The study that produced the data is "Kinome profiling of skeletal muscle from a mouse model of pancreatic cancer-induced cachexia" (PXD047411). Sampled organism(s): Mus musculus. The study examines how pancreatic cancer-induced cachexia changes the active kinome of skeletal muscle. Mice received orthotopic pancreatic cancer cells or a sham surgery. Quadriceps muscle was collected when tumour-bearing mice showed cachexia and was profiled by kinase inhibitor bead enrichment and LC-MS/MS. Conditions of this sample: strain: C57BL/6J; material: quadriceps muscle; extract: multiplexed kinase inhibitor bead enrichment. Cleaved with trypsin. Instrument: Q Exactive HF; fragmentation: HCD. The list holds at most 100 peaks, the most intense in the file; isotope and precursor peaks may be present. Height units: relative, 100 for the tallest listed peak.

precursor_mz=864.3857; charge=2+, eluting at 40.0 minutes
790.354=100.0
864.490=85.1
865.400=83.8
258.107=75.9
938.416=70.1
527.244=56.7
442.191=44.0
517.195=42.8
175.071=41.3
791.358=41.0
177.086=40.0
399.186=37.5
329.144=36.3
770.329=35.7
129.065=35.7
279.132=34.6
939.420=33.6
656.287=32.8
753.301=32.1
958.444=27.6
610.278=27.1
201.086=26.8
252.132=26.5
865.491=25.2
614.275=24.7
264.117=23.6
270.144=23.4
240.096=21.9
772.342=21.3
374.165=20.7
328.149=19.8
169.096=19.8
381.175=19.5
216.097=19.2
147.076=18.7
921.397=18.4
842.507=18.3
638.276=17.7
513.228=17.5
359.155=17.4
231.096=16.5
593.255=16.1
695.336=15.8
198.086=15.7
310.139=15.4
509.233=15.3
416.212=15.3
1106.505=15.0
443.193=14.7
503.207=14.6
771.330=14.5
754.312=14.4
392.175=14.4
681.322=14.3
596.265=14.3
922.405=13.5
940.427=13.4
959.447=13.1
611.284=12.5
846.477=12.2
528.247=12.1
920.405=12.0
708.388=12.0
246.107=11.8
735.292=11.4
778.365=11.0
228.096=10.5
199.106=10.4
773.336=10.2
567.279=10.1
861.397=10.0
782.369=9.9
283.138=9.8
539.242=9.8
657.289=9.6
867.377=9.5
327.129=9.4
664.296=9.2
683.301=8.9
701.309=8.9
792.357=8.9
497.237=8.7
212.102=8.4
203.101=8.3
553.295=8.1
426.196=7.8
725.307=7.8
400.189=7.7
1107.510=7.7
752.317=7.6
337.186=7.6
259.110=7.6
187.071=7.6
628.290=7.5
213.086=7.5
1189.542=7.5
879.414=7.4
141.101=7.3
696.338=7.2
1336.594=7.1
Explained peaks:
| m/z | ion |
|---|---|
| 177.09 | y2+ +SA |
| 264.12 | y3+ +S |
| 392.18 | y4+ +Q |
| 790.35 | y8+ |
| 861.40 | y9+ +A |
| 958.44 | y10+ +P |
| 129.07 | b2+ +AG |
| 258.11 | b3+ +E |
| 329.14 | b4+ +A |
| 426.20 | b5+ +P |
| 527.24 | b6+ +T |
| 656.29 | b7+ +E |
| 770.33 | b8+ +N |
| 867.38 | b9+ +P |
| 938.42 | b10+ +A |
| 1106.51 | b12+ +PA |
| 1336.59 | b14+ +TE |
| 246.11 | y3-H2O+ |
| 374.17 | y4-H2O+ |
| 503.21 | y5-H2O+ |
| 772.34 | y8-H2O+ |
| 240.10 | b3-H2O+ |
| 509.23 | b6-H2O+ |
| 638.28 | b7-H2O+ |
| 752.32 | b8-H2O+ |
| 753.30 | b8-NH3+ |
| 920.41 | b10-H2O+ |
| 921.40 | b10-NH3+ |
| 1189.54 | b13-H2O+ |
| 628.29 | a7+ |
| 141.10 | internal-AP-CO |
| 147.08 | internal-SS-CO |
| 169.10 | internal-AP |
| 175.07 | internal-SS |
| 187.07 | internal-GE |
| 198.09 | internal-QS-H2O |
| 199.11 | internal-PT |
| 201.09 | internal-EA |
| 203.10 | internal-TE-CO |
| 212.10 | internal-NP |
| 213.09 | internal-TE-H2O |
| 216.10 | internal-QS |
| 231.10 | internal-TE |
| 252.13 | internal-APT-H2O |
| 270.14 | internal-APT |
| 283.14 | internal-NPA |
| 310.14 | internal-PTE-H2O |
| 328.15 | internal-PTE |
| 337.19 | internal-PAPA |
| 359.16 | internal-TEQ |
| 399.19 | internal-EAPT |
| 442.19 | internal-PTEN |
| 539.24 | internal-PTENP |
| 610.28 | internal-PTENPA |
| 614.28 | internal-PATEQS |
| 259.11 | b3+ M+1 |
| 400.19 | internal-EAPT M+1 |
| 443.19 | internal-PTEN M+1 |
| 528.25 | b6+ M+1 |
| 611.28 | internal-PTENPA M+1 |
| 657.29 | b7+ M+1 |
| 771.33 | b8+ M+1 |
| 791.36 | y8+ M+1 |
| 792.36 | y8+ M+2 |
| 922.41 | b10-NH3+ M+1 |
| 939.42 | b10+ M+1 |
| 940.43 | b10+ M+2 |
| 959.45 | y10+ M+1 |
| 1107.51 | b12+ M+1 |
Proposed peptide: AGEAPTENPAPATEQSSA, 99%
Elemental formula: C70H110N20O31 | Calculated mass: 1726.7646 Da | Error: -4.5 ppm | Intensity explained: 72% | Bonds covered: 13 of 17 | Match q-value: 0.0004 | Measured neutral mass: 1726.757 Da | Stretches of unproven order: A1-G2, P11-A12, T13-E14, S17-A18